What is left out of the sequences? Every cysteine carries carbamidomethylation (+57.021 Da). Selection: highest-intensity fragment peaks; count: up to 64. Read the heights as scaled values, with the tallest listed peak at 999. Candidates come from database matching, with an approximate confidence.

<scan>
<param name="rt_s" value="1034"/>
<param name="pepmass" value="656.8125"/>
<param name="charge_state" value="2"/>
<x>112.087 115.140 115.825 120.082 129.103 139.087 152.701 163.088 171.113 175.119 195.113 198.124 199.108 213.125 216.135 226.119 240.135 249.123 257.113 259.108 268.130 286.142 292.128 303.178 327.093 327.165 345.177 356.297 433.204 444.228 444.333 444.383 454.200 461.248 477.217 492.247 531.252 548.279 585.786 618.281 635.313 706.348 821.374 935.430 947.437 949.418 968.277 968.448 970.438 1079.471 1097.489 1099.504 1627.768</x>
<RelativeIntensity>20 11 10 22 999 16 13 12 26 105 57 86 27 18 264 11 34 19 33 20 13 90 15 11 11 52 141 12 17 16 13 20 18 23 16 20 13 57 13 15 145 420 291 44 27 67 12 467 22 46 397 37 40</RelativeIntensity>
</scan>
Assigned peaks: y1 +R at 175.119, y2 +Q at 303.178, y4 +GT at 461.248, y5 +S at 548.279, y6 +S at 635.313, y7 +A at 706.348, y8 +D at 821.374, y9 +F at 968.448, y10 +E at 1097.489, b2 +SK at 216.135, b3 +E at 345.177, b4 +F at 492.247, y5-NH3 at 531.252, y6-NH3 at 618.281, y10-H2O at 1079.471, b2-H2O at 198.124, b2-NH3 at 199.108, b3-H2O at 327.165, imm. R-NH3 at 112.087, imm. F at 120.082
Best hit: SKEFDASSGTQR (almost certain)
Calculated mass: 1311.6055 Da | Share of listed intensity explained: 60% | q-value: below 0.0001 | Precursor neutral mass: 1311.610 Da | Order not fixed by the main ion series: S1-K2, G9-T10

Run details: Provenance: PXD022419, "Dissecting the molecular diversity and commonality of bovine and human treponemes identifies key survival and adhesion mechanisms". The sample: material: cell pellet. Proteins were cut into peptides with trypsin. Tandem mass spectra were obtained on Q Exactive.